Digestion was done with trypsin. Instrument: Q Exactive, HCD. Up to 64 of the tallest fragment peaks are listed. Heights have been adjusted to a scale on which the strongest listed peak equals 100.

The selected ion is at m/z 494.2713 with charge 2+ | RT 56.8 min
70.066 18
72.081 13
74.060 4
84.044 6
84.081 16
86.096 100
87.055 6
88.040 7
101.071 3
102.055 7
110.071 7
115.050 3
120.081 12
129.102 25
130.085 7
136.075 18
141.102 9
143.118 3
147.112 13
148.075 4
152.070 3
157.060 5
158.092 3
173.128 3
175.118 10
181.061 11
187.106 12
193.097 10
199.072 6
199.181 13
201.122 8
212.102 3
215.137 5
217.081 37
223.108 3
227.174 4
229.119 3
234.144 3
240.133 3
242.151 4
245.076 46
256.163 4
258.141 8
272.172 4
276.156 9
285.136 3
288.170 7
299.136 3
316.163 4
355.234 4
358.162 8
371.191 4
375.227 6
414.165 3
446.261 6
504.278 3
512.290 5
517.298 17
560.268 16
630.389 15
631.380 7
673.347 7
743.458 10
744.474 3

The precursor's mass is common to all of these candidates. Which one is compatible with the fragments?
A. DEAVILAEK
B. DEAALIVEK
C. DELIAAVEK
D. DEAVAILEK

Option: C; peptide: DELIAAVEK. b and y ions matched in the spectrum: 4 for A, 5 for B, 9 for C and 4 for D.

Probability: 0.99
Labelled peaks: 147.112 [y1]; 276.156 [y2]; 375.227 [y3]; 446.261 [y4]; 517.298 [y5]; 630.389 [y6]; 743.458 [y7]; 245.076 [b2]; 358.162 [b3]; 129.102 [y1-H2O]; 130.085 [y1-NH3]; 258.141 [y2-H2O]; 88.040 [a1]; 217.081 [a2]; 199.181 [LI-CO internal]; 201.122 [VE-CO internal]; 227.174 [LI internal]; 229.119 [VE internal]; 242.151 [AAV internal]; 355.234 [IAAV internal]; 371.191 [AAVE internal]; 72.081 [immonium V]; 84.044 [immonium E-H2O]; 84.081 [immonium K-NH3]; 86.096 [immonium L/I]; 102.055 [immonium E]